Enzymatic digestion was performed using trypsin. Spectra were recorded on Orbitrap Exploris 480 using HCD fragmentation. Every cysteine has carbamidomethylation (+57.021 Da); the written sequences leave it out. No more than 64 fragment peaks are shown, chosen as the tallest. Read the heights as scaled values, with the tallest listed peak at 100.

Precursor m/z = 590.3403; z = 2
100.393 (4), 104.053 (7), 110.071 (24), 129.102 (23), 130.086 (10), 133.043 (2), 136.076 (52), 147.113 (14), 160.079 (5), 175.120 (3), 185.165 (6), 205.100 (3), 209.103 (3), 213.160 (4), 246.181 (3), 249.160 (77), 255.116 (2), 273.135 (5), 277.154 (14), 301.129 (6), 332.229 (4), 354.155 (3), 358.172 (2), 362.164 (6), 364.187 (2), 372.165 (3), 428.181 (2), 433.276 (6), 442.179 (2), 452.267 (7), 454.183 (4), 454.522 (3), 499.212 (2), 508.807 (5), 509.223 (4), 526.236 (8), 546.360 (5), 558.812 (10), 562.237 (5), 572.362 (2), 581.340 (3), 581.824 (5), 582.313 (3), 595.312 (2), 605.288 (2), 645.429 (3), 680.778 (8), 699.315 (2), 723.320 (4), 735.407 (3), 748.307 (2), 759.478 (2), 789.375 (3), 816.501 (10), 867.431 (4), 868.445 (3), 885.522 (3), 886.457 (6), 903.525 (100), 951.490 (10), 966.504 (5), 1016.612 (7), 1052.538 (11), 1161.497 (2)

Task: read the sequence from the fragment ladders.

The neutral mass calculated from the precursor m/z 590.3403 and charge 2+ is 1178.666 Da.

Reading the y ions from the C-terminus, with water plus a proton (19.018) as the start:
y1 147.113: +128.095 = K
y3 332.229: +185.116 = tentatively G + K, order unknown
y4 433.276: +101.047 = T
y5 546.360: +113.084 = L/I
y6 645.429: +99.069 = V
y7 759.478: +114.049 = N
y8 816.501: +57.023 = G
y9 903.525: +87.024 = S
y10 1016.612: +113.087 = L/I
End of the y ladder to MH+: 163.06 = Y

b ladder, read from the N-terminal end, beginning with a proton (1.007):
b2 277.154: +276.147 = tentatively L/I + Y, order unknown
b3 364.187: +87.033 = S

Putting the steps together: YLSGNVLT<gap 185.116>K. This is not a full sequence. Read L as L or I.

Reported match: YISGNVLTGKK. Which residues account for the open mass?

185.116 = GK (calculated 185.116)
The whole peptide comes to 1178.666 Da, against 1178.666 measured.

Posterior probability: 99%
What each peak is:
147.11,y1
332.23,y3
433.28,y4
546.36,y5
645.43,y6
759.48,y7
816.50,y8
903.53,y9
452.27,y9++
1016.61,y10
508.81,y10++
277.15,b2
364.19,b3
129.10,y1-H2O
130.09,y1-NH3
885.52,y9-H2O
249.16,a2
581.34,precursor-H2O++
581.82,precursor-NH3++
185.17,int(VL-CO)
213.16,int(VL)
358.17,int(SGNV)
136.08,Imm-Y